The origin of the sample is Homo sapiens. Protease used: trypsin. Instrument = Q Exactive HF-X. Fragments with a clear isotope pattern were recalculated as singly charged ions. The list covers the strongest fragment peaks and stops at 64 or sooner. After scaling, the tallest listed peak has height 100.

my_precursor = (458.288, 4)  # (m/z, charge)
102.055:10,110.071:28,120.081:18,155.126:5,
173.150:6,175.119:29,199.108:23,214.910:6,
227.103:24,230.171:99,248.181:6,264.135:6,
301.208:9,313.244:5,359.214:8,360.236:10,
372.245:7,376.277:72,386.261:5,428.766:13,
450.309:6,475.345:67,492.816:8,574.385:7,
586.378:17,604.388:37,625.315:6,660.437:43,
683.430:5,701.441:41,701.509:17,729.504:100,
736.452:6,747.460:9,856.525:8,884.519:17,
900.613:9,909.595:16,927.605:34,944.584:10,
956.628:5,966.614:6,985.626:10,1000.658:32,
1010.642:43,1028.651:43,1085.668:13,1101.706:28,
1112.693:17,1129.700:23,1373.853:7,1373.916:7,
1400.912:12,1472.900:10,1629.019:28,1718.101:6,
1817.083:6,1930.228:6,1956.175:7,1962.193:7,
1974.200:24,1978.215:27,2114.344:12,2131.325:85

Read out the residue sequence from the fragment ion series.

A neutral mass of 1829.123 Da follows from the precursor at m/z 458.288 with charge 4+.

Reading from the C-terminal end, the y series starts at water plus a proton (19.018):
y1 376.277: +357.259 = K(+229.16)
y2 475.345: +99.068 = V
y3 604.388: +129.043 = E
y4 701.441: +97.053 = P
From: last y ion; to: whole peptide (MH+); difference: 1128.69 = residues not identified by this step

Series: b; read from: N-terminus; start: a proton (1.007):
b1 301.208: +300.201 = A with the terminal +229.16
b2 372.245: +71.037 = A
b3 729.504: +357.259 = K(+229.16)
b5 927.605: +198.101 = maybe P + T; order not shown
b6 1028.651: +101.046 = T
b7 1129.700: +101.049 = T

From these steps alone: [TMT6plex]-AAK[TMT6plex][gap 198.101]TTPEVK[TMT6plex].

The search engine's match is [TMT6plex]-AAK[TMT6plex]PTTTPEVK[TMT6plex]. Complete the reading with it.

198.101: PT, 198.100 by calculation
Calculated mass 1829.123 Da; observed 1829.123 Da.

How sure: 0.99
Peak labels: imm(E) (102.055), internal-PT (199.108), internal-PE (227.103), intact tag (230.171), b1 (301.208), b2 (372.245), y1 (376.277), y2 (475.345), y3-H2O (586.378), y3 (604.388), y4-H2O (683.430), y4 (701.441), a3 (701.509), b3 (729.504), b5-H2O (909.595), b5 (927.605), a6 (1000.658), b6-H2O (1010.642), b6 (1028.651), a7 (1101.706), b7 (1129.700)